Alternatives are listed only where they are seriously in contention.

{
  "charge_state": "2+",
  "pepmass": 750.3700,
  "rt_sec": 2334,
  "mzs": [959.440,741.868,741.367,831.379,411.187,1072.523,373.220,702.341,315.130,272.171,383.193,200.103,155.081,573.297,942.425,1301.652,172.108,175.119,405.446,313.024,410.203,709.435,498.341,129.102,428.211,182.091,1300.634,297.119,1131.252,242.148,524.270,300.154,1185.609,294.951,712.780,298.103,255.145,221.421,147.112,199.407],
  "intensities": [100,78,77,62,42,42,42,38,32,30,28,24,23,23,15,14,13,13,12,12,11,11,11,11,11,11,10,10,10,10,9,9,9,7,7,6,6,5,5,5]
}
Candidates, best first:
- QADLLQEEAETPR | very strong
Precursor mass error: -0.6 ppm; Bond coverage: 10 of 12; Protein: AP-1 complex subunit sigma-2 (AP1S2, P56377); Protein positions: 136-148; Taxon: Homo sapiens; Neutral mass: 1498.725 Da; Residues whose order the peaks leave open: Q1-A2, A9-E10
Ion assignments: 175.119 y(1) | 272.171 y(2) | 373.220 y(3) | 573.297 y(5) | 702.341 y(6) | 831.379 y(7) | 959.440 y(8) | 1072.523 y(9) | 1185.609 y(10) | 1300.634 y(11) | 200.103 b(2) | 315.130 b(3) | 428.211 b(4) | 255.145 y(2)-NH3 | 182.091 b(2)-H2O | 297.119 b(3)-H2O | 298.103 b(3)-NH3 | 410.203 b(4)-H2O | 411.187 b(4)-NH3 | 524.270 b(5)-NH3 | 172.108 a(2) | 741.367 prec-H2O²⁺ | 242.148 LQ internal | 300.154 ADL internal | 741.868 prec-H2O²⁺ isotope

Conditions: The sample material stems from Homo sapiens. Fragmentation was done with HCD.